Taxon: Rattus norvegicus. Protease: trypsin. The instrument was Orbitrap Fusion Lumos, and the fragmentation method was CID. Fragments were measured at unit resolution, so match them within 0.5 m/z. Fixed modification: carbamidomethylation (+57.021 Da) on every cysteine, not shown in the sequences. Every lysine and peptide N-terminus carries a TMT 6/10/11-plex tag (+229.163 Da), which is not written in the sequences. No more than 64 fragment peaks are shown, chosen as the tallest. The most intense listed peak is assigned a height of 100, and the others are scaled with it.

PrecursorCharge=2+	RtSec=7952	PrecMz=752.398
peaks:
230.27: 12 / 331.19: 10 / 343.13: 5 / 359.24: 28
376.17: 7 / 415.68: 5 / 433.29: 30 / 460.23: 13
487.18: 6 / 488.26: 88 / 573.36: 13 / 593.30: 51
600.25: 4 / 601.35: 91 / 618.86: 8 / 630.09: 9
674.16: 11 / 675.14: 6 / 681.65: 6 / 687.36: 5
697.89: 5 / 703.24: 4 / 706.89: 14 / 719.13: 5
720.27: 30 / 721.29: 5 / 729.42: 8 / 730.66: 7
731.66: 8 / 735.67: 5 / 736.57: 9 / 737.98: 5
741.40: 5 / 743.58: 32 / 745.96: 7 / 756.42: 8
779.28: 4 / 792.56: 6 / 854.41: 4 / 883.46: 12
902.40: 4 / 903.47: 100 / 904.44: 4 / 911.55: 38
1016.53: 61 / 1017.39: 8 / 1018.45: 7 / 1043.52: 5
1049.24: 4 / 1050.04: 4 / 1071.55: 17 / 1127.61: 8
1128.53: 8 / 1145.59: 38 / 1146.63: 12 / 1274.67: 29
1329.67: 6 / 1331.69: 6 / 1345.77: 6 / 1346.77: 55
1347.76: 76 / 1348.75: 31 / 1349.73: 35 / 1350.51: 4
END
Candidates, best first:
- EEIFYCGK (confidence 99%)
Modifications: only the fixed ones; Monoisotopic mass: 1502.7845 Da; Bonds covered: 7 of 7; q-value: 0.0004; Source protein: Aldo-keto reductase family 1 member D1 (Akr1d1, P31210); Residues: 79-86; Taxon: Rattus norvegicus; Order not fixed by the main ion series: none
Fragment matches:
y(5) 903.47
b(3) 601.35
b(2) 488.26
y(6) 1016.53
y(3) 593.30
y(7) 1145.59
b(5) 911.55
precursor-H2O 2+ 743.58
y(2) 433.29
b(1) 359.24
b(6) 1071.55
a(2) 460.23
a(3) 573.36
a(5) 883.46
y(7) 13C 1146.63
a(1) 331.19
y(6) 13C 1017.39
y(7)-H2O 1127.61
y(4) 756.42
y(1) 376.17
a(6) 1043.52
y(5) 13C 904.44